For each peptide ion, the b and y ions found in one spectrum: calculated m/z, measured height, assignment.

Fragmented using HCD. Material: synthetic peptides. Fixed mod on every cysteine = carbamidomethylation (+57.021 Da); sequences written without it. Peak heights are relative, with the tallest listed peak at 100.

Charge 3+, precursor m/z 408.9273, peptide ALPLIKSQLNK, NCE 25
147.113 2 y1+
185.128 13 b2+
261.156 3 y2+
359.216 2 y6++
374.240 1 y3+
415.758 13 y7++
472.300 15 y8++
520.827 100 y9++
589.330 10 y5+
717.425 10 y6+
830.509 13 y7+
943.594 3 y8+

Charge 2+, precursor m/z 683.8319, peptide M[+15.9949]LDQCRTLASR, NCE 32
175.119 24 y1+
261.127 5 b2+
262.151 5 y2+
333.188 5 y3+
446.272 5 y4+
496.259 100 y8++
547.320 8 y5+
553.772 5 y9++
610.314 8 y10++
1105.513 3 b9+
1192.545 3 b10+

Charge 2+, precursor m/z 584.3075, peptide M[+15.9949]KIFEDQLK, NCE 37
147.113 39 y1+
260.197 26 y2+
276.138 57 b2+
388.255 20 y3+
389.222 36 b3+
390.200 7 y6++
503.282 39 y4+
510.790 5 y8++
536.290 5 b4+
632.325 26 y5+
665.333 5 b5+
779.393 100 y6+
892.477 66 y7+
908.418 5 b7+
1020.572 8 y8+

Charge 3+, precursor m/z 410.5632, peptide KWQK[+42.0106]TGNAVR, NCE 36
158.094 18 b2++
175.119 90 y1+
274.187 23 y2+
315.182 18 b2+
345.224 60 y3+
443.240 40 b3+
459.267 55 y4+
516.289 100 y5+
617.337 45 y6+

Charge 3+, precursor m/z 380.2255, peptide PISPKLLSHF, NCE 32
166.086 49 y1+
211.144 29 b2+
298.176 29 b3+
303.145 49 y2+
390.177 32 y3+
421.250 100 y7++
464.766 12 y8++
503.261 24 y4+
616.345 19 y5+
744.440 8 y6+
841.493 8 y7+

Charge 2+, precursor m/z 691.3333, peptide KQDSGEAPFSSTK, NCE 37
147.113 19 y1+
248.160 22 y2+
257.161 11 b2+
335.193 24 y3+
358.664 2 b7++
372.188 10 b3+
407.190 5 b8++
422.225 37 y4+
459.220 2 b4+
516.241 1 b5+
569.293 9 y5+
618.281 6 b12++
627.286 3 y12++
645.284 8 b6+
666.346 100 y6+
716.321 30 b7+
737.383 30 y7+
866.425 5 y8+
923.447 13 y9+
960.442 5 b9+
1010.479 20 y10+
1047.474 2 b10+
1125.506 31 y11+
1134.506 2 b11+
1235.554 4 b12+
1253.564 8 y12+

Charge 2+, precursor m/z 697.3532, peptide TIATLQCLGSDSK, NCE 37
147.113 21 y1+
215.139 100 b2+
234.145 41 y2+
286.176 27 b3+
349.172 10 y3+
387.224 8 b4+
436.204 17 y4+
493.225 50 y5+
606.309 28 y6+
646.829 7 y12++
766.340 46 y7+
894.399 17 y8+
1007.483 20 y9+
1108.530 15 y10+
1179.567 35 y11+

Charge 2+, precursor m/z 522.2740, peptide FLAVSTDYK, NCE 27
147.113 2 y1+
261.160 52 b2+
310.176 15 y2+
332.197 21 b3+
425.203 2 y3+
431.265 2 b4+
448.740 1 y8++
526.251 4 y4+
613.283 23 y5+
712.351 21 y6+
783.388 100 y7+
896.472 9 y8+

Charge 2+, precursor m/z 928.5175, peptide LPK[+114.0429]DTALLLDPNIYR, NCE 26
175.119 4 y1+
211.144 3 b2+
338.182 5 y2+
453.282 18 b3+
568.309 9 b4+
662.362 100 y5+
669.357 5 b5+
740.394 18 b6+
777.389 29 y6+
823.449 17 y13++
853.478 26 b7+
871.975 84 y14++
890.473 28 y7+
966.562 27 b8+
1003.557 28 y8+
1079.646 21 b9+
1116.641 20 y9+
1187.678 12 y10+
1194.673 48 b10+
1288.726 11 y11+
1403.753 16 y12+
1518.853 2 b13+
1645.891 6 y13+

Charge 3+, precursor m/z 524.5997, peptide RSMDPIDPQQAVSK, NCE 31
147.113 6 y1+
234.145 10 y2+
245.608 2 b4++
294.134 12 b5++
330.687 1 y6++
333.213 3 y3+
350.676 1 b6++
375.181 5 b3+
379.214 65 y7++
404.250 6 y4+
408.189 2 b7++
436.727 7 y8++
490.208 100 b4+
532.309 12 y5+
587.261 82 b5+
620.293 1 b11++
660.367 10 y6+
700.345 16 b6+
757.420 60 y7+
815.372 36 b7+
872.447 29 y8+

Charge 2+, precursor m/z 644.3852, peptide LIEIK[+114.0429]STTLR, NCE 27
175.119 13 y1+
227.175 45 b2+
288.203 5 y2+
356.218 37 b3+
389.251 7 y3+
410.238 6 y6++
466.780 21 y7++
469.302 9 b4+
490.298 10 y4+
531.301 36 y8++
577.330 51 y5+
587.843 27 y9++
711.440 10 b5+
798.472 3 b6+
819.468 63 y6+
899.520 2 b7+
932.552 48 y7+
1000.567 2 b8+
1061.595 100 y8+
1174.679 4 y9+

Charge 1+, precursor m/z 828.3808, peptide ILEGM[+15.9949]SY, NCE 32
182.081 11 y1+
227.175 100 b2+
269.113 68 y2+
356.218 20 b3+
413.239 37 b4+
416.149 42 y3+
473.170 20 y4+
560.275 12 b5+
602.213 11 y5+
647.307 9 b6+
715.297 14 y6+

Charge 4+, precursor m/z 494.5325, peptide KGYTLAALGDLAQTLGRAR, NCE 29
175.119 2 y1+
317.682 2 b6++
353.200 2 b7++
401.238 4 y7++
424.246 3 y12+++
436.757 15 y8++
450.235 2 b4+
493.299 16 y9++
550.812 17 y10++
563.319 9 b5+
579.323 100 y11++
597.336 1 y17+++
616.343 2 y18+++
634.356 14 b6+
635.865 21 y12++
671.383 13 y13++
705.393 29 b7+
706.902 4 y14++
818.477 1 b8+
990.525 2 b10+